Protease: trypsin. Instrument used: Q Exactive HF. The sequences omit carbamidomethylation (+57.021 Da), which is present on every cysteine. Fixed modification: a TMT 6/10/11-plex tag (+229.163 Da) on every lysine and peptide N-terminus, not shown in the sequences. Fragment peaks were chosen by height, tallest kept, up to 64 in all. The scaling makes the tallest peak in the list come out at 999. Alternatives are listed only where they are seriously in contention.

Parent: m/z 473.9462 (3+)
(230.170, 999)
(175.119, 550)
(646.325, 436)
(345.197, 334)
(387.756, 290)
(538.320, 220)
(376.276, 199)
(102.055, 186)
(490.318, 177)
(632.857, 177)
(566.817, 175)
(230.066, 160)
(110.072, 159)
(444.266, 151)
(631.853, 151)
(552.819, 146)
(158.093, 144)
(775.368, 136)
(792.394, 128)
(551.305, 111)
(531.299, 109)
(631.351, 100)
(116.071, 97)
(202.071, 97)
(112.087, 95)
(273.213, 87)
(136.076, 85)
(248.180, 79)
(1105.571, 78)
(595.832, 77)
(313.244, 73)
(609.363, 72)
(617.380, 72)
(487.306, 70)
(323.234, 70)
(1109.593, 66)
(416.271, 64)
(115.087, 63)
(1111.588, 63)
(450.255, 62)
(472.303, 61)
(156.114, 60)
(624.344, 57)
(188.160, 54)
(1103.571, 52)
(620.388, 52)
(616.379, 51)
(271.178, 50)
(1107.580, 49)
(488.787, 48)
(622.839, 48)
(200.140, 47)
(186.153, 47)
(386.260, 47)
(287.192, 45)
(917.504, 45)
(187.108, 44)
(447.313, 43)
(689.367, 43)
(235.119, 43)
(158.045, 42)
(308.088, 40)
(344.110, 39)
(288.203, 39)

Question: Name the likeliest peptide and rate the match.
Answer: DVSDEKLR
Certainty: secure

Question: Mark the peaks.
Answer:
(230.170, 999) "cleaved tag"
(175.119, 550) "y1"
(646.325, 436) "b4"
(345.197, 334) "b1"
(387.756, 290) "y4 2+"
(538.320, 220) "y7 2+"
(376.276, 199) "unassigned"
(102.055, 186) "imm E"
(490.318, 177) "unassigned"
(632.857, 177) "unassigned"
(566.817, 175) "b6 2+"
(230.066, 160) "unassigned"
(110.072, 159) "unassigned"
(444.266, 151) "b2"
(631.853, 151) "unassigned"
(552.819, 146) "unassigned"
(158.093, 144) "y1-NH3"
(775.368, 136) "b5"
(792.394, 128) "unassigned"
(551.305, 111) "unassigned"
(531.299, 109) "b3"
(631.351, 100) "unassigned"
(116.071, 97) "unassigned"
(202.071, 97) "unassigned"
(112.087, 95) "imm R-NH3"
(273.213, 87) "unassigned"
(136.076, 85) "unassigned"
(248.180, 79) "unassigned"
(1105.571, 78) "unassigned"
(595.832, 77) "unassigned"
(313.244, 73) "unassigned"
(609.363, 72) "unassigned"
(617.380, 72) "unassigned"
(487.306, 70) "unassigned"
(323.234, 70) "y3 2+"
(1109.593, 66) "unassigned"
(416.271, 64) "a2"
(115.087, 63) "unassigned"
(1111.588, 63) "unassigned"
(450.255, 62) "unassigned"
(472.303, 61) "unassigned"
(156.114, 60) "unassigned"
(624.344, 57) "unassigned"
(188.160, 54) "unassigned"
(1103.571, 52) "unassigned"
(620.388, 52) "unassigned"
(616.379, 51) "unassigned"
(271.178, 50) "y2-NH3"
(1107.580, 49) "unassigned"
(488.787, 48) "y6 2+"
(622.839, 48) "unassigned"
(200.140, 47) "unassigned"
(186.153, 47) "unassigned"
(386.260, 47) "unassigned"
(287.192, 45) "unassigned"
(917.504, 45) "unassigned"
(187.108, 44) "unassigned"
(447.313, 43) "unassigned"
(689.367, 43) "internal-SDEK"
(235.119, 43) "unassigned"
(158.045, 42) "unassigned"
(308.088, 40) "unassigned"
(344.110, 39) "unassigned"
(288.203, 39) "y2"

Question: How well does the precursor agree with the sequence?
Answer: The calculated m/z comes out at 473.9451, for an error of +2.3 ppm.